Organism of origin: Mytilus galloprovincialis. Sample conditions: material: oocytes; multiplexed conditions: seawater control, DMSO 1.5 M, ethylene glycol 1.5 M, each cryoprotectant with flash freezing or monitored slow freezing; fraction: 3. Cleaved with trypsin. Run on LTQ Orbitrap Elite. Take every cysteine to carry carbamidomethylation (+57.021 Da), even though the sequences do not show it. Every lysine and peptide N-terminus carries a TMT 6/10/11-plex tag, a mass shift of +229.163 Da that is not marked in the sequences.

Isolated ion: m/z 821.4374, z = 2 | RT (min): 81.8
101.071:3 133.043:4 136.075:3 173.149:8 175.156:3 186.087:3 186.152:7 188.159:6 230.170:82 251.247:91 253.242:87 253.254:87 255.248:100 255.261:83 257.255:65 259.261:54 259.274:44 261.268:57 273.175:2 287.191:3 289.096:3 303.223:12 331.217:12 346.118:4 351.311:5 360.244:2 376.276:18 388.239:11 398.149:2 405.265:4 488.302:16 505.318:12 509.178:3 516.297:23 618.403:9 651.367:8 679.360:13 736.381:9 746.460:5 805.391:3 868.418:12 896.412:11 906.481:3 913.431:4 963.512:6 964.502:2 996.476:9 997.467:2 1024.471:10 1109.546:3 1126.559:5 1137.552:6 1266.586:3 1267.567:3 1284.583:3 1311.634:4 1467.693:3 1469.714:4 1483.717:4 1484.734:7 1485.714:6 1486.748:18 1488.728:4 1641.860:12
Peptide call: TGQYGCQLEK
Est. probability: 99%
Modified residues: only the fixed ones
Formula: C65[13C]8H118N16[15N]2O22S
Error: +0.3 ppm
Explained intensity: 28%
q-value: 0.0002
Measured neutral mass: 1640.860 Da
Residues the ladder does not order: none
Assignments:
101.071 imm(Q)
133.043 imm(C(cam))
136.075 imm(Y)
230.170 tag ion
303.223 a1
331.217 b1
360.244 a2
376.276 y1
388.239 b2
488.302 a3
505.318 y2
516.297 b3
618.403 y3
651.367 a4
679.360 b4
736.381 b5
746.460 y4
868.418 a6
896.412 b6
963.512 y6
996.476 a7
1024.471 b7
1109.546 y7-17
1137.552 b8
1266.586 b9
1641.860 p